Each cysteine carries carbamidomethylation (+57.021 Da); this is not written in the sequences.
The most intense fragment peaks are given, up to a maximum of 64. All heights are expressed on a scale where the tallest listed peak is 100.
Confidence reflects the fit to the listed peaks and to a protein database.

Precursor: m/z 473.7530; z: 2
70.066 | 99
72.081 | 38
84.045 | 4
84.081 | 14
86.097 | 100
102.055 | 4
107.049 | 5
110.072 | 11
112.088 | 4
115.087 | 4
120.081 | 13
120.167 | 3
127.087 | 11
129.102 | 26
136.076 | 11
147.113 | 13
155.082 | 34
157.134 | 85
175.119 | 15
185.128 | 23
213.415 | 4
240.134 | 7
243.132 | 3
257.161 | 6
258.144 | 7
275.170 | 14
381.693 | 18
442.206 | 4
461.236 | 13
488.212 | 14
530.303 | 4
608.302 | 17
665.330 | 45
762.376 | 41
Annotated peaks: {"y1 +K": 147.113, "y2 +Q": 275.170, "y4 +GE": 461.236, "y5 +F": 608.302, "y6 +G": 665.330, "y7 +P": 762.376, "y7++": 381.693, "b2 +AL": 185.128, "y1-H2O": 129.102, "y2-H2O": 257.161, "y2-NH3": 258.144, "a2": 157.134, "int(PG-CO)": 127.087, "int(PG)": 155.082, "int(PGFGE)": 488.212, "immonium P": 70.066, "immonium E-H2O": 84.045, "immonium K-NH3": 84.081, "immonium L/I": 86.097, "immonium E": 102.055, "immonium F": 120.081}
ID: ALPGFGEQK
Posterior probability: 0.99
Molecular formula: C43H67N11O13; Monoisotopic mass: 945.4920 Da; Precursor mass error: -0.6 ppm; Explained intensity: 84%; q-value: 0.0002; Precursor neutral mass: 945.491 Da; Order not shown by the fragments: A1-L2, G6-E7

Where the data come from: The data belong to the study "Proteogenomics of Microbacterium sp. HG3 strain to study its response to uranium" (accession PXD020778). The sample under study is from Microbacterium sp. Peptides were generated by digestion with trypsin. Tandem mass spectra were obtained on Q Exactive HF.